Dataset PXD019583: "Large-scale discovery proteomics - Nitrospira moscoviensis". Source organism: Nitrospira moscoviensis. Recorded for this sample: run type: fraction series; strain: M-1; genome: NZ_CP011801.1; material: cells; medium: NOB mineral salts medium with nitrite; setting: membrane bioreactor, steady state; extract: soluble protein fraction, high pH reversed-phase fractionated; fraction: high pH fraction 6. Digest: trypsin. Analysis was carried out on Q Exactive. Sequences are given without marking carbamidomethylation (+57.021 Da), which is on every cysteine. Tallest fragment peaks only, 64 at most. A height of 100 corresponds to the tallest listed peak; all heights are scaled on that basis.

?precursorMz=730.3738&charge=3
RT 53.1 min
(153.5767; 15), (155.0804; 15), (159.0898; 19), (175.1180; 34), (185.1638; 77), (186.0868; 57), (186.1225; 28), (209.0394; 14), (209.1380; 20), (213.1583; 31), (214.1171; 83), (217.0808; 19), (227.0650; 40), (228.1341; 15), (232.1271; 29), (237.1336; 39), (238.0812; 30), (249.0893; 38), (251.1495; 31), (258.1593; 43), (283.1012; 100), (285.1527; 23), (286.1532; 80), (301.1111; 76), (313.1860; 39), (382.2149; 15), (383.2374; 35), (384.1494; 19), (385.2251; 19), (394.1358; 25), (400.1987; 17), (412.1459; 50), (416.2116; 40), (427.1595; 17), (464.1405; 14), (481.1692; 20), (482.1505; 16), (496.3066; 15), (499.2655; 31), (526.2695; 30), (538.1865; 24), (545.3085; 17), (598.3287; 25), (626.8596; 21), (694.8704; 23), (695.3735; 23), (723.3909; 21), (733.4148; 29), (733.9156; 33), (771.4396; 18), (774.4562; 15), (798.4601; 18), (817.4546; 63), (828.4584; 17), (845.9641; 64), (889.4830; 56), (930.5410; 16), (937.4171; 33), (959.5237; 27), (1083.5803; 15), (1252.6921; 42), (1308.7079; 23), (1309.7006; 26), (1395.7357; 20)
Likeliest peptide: (-17.03)-QDGQSGPAGRPPVTSGAFLHVK - 90%
Formula: C96H149N29O30
Calculated monoisotopic mass: 2188.1025 Da
Precursor error: -1.3 ppm
Bonds covered: 9 of 21
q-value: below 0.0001
Source protein: Putative ATPase, AAA family (NITMOv2_0800, A0A0K2G8G9)
Stretches of unproven order: Q1-D2, G3-Q4, P7-A8, G9-R10, P11-V13, T14-S15, G16-L19, H20-K22
Ion assignments: 301.1111 internal DGQ, 845.9641 y17(2+), 817.4546 y16(2+), 889.4830 y18(2+), 412.1459 b4, 1252.6921 y12, 227.0650 b2, 383.2374 y3, 733.9156 y14(2+)+i, 937.4171 b10, 733.4148 y14(2+), 959.5237 y9, 394.1358 b4-H2O, 538.1865 b6-H2O, 626.8596 y12(2+), 481.1692 b5-H2O, 384.1494 a4, 771.4396 y7, 482.1505 b5-NH3, 382.2149 internal PAGR